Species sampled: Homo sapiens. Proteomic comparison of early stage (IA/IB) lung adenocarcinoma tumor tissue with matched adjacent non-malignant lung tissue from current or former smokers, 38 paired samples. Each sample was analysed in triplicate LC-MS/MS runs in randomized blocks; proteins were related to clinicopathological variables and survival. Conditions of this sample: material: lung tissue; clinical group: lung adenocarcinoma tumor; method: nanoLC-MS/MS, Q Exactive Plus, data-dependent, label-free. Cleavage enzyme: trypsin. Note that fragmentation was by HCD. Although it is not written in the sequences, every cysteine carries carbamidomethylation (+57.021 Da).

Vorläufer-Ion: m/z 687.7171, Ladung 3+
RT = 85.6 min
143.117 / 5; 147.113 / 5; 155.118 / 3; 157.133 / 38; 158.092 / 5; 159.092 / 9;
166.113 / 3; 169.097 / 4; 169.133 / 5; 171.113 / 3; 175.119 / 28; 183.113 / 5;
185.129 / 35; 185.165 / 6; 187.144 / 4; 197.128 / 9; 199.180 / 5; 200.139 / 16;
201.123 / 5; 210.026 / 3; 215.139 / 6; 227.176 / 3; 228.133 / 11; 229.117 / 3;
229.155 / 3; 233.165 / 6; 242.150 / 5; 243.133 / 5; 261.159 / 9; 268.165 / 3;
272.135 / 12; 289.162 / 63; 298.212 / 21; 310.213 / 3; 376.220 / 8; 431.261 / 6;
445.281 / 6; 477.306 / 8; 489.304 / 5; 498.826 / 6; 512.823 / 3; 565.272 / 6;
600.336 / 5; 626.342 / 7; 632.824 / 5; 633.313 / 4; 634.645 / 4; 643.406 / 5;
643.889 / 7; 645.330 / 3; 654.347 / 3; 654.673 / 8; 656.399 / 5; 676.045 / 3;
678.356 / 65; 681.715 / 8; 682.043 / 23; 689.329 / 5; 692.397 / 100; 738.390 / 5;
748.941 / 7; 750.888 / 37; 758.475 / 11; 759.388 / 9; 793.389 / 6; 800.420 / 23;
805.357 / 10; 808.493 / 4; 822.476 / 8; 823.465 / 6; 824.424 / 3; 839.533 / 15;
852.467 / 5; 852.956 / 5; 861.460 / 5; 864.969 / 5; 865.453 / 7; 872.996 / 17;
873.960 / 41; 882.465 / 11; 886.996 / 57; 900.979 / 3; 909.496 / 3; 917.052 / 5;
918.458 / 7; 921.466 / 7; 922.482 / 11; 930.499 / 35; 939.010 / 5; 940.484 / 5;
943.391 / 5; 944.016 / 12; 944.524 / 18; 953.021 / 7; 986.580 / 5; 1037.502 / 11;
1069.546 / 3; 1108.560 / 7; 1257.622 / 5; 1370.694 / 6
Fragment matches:
y1+	175.12
y2+	289.16
y4+	565.27
y5+	678.36
y6+	793.39
y8+	1037.50
y10++	632.82
y14++	882.47
y15++	939.01
y15+++	626.34
b2+	185.13
b3+	298.21
b4+	445.28
b8++	477.31
b9++	512.82
b12++	692.40
b13++	748.94
b14++	822.48
b15++	887.00
b16++	944.02
y1-NH3+	158.09
y2-NH3+	272.14
y12-NH3++	750.89
y13-NH3++	800.42
y14-NH3++	873.96
y15-NH3++	930.50
a2+	157.13
prec-H2O+++	681.72
prec-NH3+++	682.04
int AP	169.10
int VP-CO	169.13
int VP	197.13
int LL-CO	199.18
int DL-CO	201.12
int LL	227.18
int DL	229.12
int LF-CO	233.17
int LF	261.16
b16++ M+1	944.52
Plausible peptides:
1) ALLFVPRRAPFDLFENR	near certain, 99%
PTMs: none
Molecular formula: C97H149N27O23
Mass error: -1.2 ppm
Intensity explained: 68%
Protein: Heat shock protein HSP 90-alpha (HSP90AA1, P07900)
Protein's organism: Homo sapiens
Measured neutral mass: 2060.129 Da